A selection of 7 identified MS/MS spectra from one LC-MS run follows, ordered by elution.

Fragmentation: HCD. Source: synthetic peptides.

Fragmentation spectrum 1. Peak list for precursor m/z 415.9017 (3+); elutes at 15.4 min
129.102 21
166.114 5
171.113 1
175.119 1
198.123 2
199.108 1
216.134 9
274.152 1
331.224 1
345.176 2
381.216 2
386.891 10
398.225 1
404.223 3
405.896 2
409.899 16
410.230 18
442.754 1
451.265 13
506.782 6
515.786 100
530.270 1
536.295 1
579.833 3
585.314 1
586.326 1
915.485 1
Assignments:
- y1, 175.119
- y2, 331.224
- y2^2+, 166.114
- y4^2+, 274.152
- y7^2+, 451.265
- y8^2+, 515.786
- y9^2+, 579.833
- y9^3+, 386.891
- b2, 216.134
- b3, 345.176
- b5, 586.326
- b8, 915.485
- b9^2+, 536.295
- y4-NH3, 530.270
- y7-NH3^2+, 442.754
- y8-H2O^2+, 506.782
- b2-H2O, 198.123
- b2-NH3, 199.108
- precursor-H2O^3+, 409.899
- precursor-NH3^3+, 410.230
Possible peptides:
#1 SKEQLLSERR: 0.99
PTMs: none
Molecular formula: C51H92N18O18
Calculated monoisotopic mass: 1244.6837 Da
Matched intensity: 86%
Neutral mass: 1244.683 Da
Stretches of unproven order: Q4-L5, S7-E8

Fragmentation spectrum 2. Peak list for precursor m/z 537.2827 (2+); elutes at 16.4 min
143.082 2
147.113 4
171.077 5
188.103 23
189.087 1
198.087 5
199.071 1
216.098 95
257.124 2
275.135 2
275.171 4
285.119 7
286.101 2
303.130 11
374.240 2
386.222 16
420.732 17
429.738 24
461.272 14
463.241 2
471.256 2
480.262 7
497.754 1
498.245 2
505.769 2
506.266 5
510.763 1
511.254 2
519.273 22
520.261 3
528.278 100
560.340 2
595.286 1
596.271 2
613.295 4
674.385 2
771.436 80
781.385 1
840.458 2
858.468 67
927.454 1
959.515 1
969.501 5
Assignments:
- y1, 147.113
- y2, 275.171
- y3, 374.240
- y4, 461.272
- y5, 560.340
- y6, 674.385
- y7, 771.436
- y7^2+, 386.222
- y8, 858.468
- y8^2+, 429.738
- y9, 959.515
- y9^2+, 480.262
- b2, 216.098
- b3, 303.130
- b6, 613.295
- b9, 927.454
- y8-H2O, 840.458
- y8-H2O^2+, 420.732
- y9-H2O^2+, 471.256
- b2-H2O, 198.087
- b2-NH3, 199.071
- b3-H2O, 285.119
- b3-NH3, 286.101
- b6-H2O, 595.286
- b6-NH3, 596.271
- b8-H2O, 781.385
- a2, 188.103
- a3, 275.135
- precursor-H2O^2+, 528.278
- int(TS-H2O), 171.077
- int(TS), 189.087
Possible peptides:
#1 NTSPNVSVQK: 0.99
PTMs: none
Molecular formula: C44H76N14O17
Calculated monoisotopic mass: 1072.5513 Da
Matched intensity: 91%
Neutral mass: 1072.551 Da
Stretches of unproven order: none

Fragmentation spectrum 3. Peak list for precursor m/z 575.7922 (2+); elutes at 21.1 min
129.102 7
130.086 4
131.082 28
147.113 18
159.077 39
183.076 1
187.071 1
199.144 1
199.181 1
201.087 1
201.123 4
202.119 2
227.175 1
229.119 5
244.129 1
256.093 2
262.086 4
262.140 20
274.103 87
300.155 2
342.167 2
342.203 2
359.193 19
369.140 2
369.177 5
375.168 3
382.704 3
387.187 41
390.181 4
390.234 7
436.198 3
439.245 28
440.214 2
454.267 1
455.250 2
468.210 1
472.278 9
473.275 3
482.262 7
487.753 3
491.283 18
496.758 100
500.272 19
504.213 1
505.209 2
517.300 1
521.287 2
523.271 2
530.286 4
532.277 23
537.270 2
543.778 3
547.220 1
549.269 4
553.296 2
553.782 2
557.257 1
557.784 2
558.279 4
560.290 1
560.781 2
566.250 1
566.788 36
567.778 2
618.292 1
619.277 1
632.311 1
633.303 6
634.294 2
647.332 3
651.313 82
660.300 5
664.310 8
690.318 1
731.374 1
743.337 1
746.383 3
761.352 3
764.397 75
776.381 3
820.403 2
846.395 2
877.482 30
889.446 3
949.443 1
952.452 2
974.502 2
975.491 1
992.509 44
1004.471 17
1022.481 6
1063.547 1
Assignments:
- y1, 147.113
- y2, 262.140
- y3, 390.234
- y4, 491.283
- y5, 651.313
- y6, 764.397
- y6^2+, 382.704
- y7, 877.482
- y7^2+, 439.245
- y8, 992.509
- y8^2+, 496.758
- y9, 1063.547
- y9^2+, 532.277
- b2, 159.077
- b3, 274.103
- b4, 387.187
- b5, 500.272
- b6, 660.300
- b7, 761.352
- b8, 889.446
- b9, 1004.471
- y1-H2O, 129.102
- y1-NH3, 130.086
- y2-H2O, 244.129
- y4-H2O, 473.275
- y5-H2O, 633.303
- y6-H2O, 746.383
- y8-H2O, 974.502
- y8-NH3, 975.491
- y8-H2O^2+, 487.753
- y9-H2O^2+, 523.271
- b3-H2O, 256.093
- b4-H2O, 369.177
- b5-H2O, 482.262
- b7-H2O, 743.337
- a2, 131.082
- a4, 359.193
- a5, 472.278
- a6, 632.311
- precursor-H2O^2+, 566.788
- int(AD), 187.071
- int(LL-CO), 199.181
- int(DL-CO), 201.123
- int(LL), 227.175
- int(DL), 229.119
- int(C[+57.0215]T), 262.086
- int(ADL), 300.155
- int(DLL), 342.203
- int(LC[+57.0215]T), 375.168
- int(C[+57.0215]TK), 390.181
- int(C[+57.0215]TKD), 505.209
Possible peptides:
#1 SADLLC[+57.0215]TKDK: 0.99
PTMs: carbamidomethylation on C6
Molecular formula: C47H83N13O18S
Calculated monoisotopic mass: 1149.5700 Da
Matched intensity: 90%
Neutral mass: 1149.570 Da
Stretches of unproven order: none

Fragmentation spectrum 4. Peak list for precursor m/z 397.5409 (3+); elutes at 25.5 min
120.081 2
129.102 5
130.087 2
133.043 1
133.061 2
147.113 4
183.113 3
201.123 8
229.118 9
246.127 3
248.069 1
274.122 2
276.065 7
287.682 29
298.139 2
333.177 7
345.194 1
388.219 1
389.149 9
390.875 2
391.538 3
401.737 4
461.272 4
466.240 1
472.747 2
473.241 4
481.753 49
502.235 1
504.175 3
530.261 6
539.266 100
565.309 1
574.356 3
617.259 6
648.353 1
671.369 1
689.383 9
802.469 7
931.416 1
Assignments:
- y1, 147.113
- y3, 333.177
- y4, 461.272
- y5, 574.356
- y5^2+, 287.682
- y6, 689.383
- y6^2+, 345.194
- y7, 802.469
- y7^2+, 401.737
- y8^2+, 481.753
- y9^2+, 539.266
- b2, 229.118
- b3, 389.149
- b4, 502.235
- b5, 617.259
- y1-H2O, 129.102
- y1-NH3, 130.087
- y6-H2O, 671.369
- y8-H2O^2+, 472.747
- y8-NH3^2+, 473.241
- y9-H2O^2+, 530.261
- a2, 201.123
- precursor-H2O^3+, 391.538
- int(C[+57.0215]L-CO), 246.127
- int(DC[+57.0215]-CO), 248.069
- int(C[+57.0215]L), 274.122
- int(DC[+57.0215]), 276.065
- int(DC[+57.0215]LD), 504.175
- Imm-C(cam), 133.043
Possible peptides:
#1 LDC[+57.0215]LDLKGEK: 0.99
PTMs: carbamidomethylation on C3
Molecular formula: C50H87N13O18S
Calculated monoisotopic mass: 1189.6013 Da
Matched intensity: 94%
Neutral mass: 1189.601 Da
Stretches of unproven order: G8-E9

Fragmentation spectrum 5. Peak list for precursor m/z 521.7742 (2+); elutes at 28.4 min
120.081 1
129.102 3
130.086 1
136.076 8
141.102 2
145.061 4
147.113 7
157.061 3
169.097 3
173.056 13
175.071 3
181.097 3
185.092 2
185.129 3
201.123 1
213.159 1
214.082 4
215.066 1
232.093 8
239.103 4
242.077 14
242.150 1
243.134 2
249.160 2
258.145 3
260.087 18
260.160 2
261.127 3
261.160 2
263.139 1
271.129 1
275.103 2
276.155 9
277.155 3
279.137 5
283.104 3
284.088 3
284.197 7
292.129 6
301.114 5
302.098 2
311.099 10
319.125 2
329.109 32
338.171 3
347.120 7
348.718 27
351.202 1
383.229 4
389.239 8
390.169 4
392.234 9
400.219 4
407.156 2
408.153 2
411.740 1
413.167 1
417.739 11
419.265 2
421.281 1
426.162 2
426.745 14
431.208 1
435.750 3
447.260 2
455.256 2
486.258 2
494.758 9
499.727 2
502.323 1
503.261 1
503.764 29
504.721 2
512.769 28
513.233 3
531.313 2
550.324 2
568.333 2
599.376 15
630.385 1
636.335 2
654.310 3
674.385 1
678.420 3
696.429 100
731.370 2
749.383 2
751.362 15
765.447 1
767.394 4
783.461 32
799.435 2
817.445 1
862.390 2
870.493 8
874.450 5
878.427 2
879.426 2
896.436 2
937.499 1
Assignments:
- y1, 147.113
- y2, 276.155
- y3, 389.239
- y4, 502.323
- y5, 599.376
- y6, 696.429
- y6^2+, 348.718
- y7, 783.461
- y7^2+, 392.234
- y8, 870.493
- y8^2+, 435.750
- b2, 173.056
- b3, 260.087
- b4, 347.120
- b7, 654.310
- b8, 767.394
- b9, 896.436
- y1-H2O, 129.102
- y1-NH3, 130.086
- y2-H2O, 258.145
- y6-H2O, 678.420
- y7-H2O, 765.447
- y7-H2O^2+, 383.229
- y8-H2O^2+, 426.745
- y9-H2O^2+, 455.256
- b3-H2O, 242.077
- b4-H2O, 329.109
- b5-H2O, 426.162
- b8-H2O, 749.383
- b9-H2O, 878.427
- a2, 145.061
- a3, 232.093
- a4, 319.125
- precursor-H2O^2+, 512.769
- int(SS-H2O), 157.061
- int(SS), 175.071
- int(SP), 185.092
- int(LE), 243.134
- int(PPLL), 421.281
- int(PPLLE), 550.324
Possible peptides:
#1 DGSSPPLLEK: 0.99
PTMs: none
Molecular formula: C45H75N11O17
Calculated monoisotopic mass: 1041.5342 Da
Matched intensity: 66%
Neutral mass: 1041.534 Da
Stretches of unproven order: D1-G2

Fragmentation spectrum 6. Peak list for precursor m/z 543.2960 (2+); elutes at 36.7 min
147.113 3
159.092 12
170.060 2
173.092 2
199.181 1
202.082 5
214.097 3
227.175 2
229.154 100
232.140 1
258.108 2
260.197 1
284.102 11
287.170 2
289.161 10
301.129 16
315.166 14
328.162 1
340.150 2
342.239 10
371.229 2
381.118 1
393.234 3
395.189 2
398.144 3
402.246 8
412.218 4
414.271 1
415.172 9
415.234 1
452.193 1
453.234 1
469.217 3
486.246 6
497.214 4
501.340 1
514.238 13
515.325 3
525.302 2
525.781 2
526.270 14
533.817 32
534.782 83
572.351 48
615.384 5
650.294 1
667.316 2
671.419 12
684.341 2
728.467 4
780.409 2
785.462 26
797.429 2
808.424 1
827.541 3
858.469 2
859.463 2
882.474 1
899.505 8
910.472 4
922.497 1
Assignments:
- y2, 232.140
- y3, 289.161
- y4, 402.246
- y5, 515.325
- y6, 572.351
- y7, 671.419
- y8, 785.462
- y8^2+, 393.234
- y9, 899.505
- b2, 301.129
- b3, 415.172
- b4, 514.238
- b6, 684.341
- b7, 797.429
- y9-NH3, 882.474
- b2-NH3, 284.102
- b3-NH3, 398.144
- b4-NH3, 497.214
- b6-NH3, 667.316
- b7-NH3, 780.409
- a4, 486.246
- precursor-NH3^2+, 534.782
- int(LL-CO), 199.181
- int(LL), 227.175
- int(NNV), 328.162
- Imm-W, 159.092
Possible peptides:
#1 WNNVGLLGGR: 0.99
PTMs: none
Molecular formula: C48H76N16O13
Calculated monoisotopic mass: 1084.5778 Da
Matched intensity: 55%
Neutral mass: 1084.577 Da
Stretches of unproven order: G9-R10

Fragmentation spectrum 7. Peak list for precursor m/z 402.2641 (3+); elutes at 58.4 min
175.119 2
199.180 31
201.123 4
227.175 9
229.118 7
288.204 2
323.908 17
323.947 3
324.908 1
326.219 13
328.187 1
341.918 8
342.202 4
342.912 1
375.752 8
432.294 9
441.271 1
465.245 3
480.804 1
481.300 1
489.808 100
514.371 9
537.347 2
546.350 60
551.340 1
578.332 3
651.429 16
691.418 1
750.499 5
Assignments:
- y1, 175.119
- y2, 288.204
- y4, 514.371
- y5, 651.429
- y5^2+, 326.219
- y6, 750.499
- y6^2+, 375.752
- y7^2+, 432.294
- y8^2+, 489.808
- y9^2+, 546.350
- b2, 227.175
- b3, 342.202
- b6, 691.418
- y8-H2O^2+, 480.804
- y8-NH3^2+, 481.300
- y9-H2O^2+, 537.347
- a2, 199.180
- int(ID-CO), 201.123
- int(ID), 229.118
- int(DLV), 328.187
- int(IDLV), 441.271
- int(DLVH), 465.245
Possible peptides:
#1 IIDLVHLLLR: 0.99
PTMs: none
Molecular formula: C57H101N15O13
Calculated monoisotopic mass: 1203.7703 Da
Matched intensity: 90%
Neutral mass: 1203.770 Da
Stretches of unproven order: none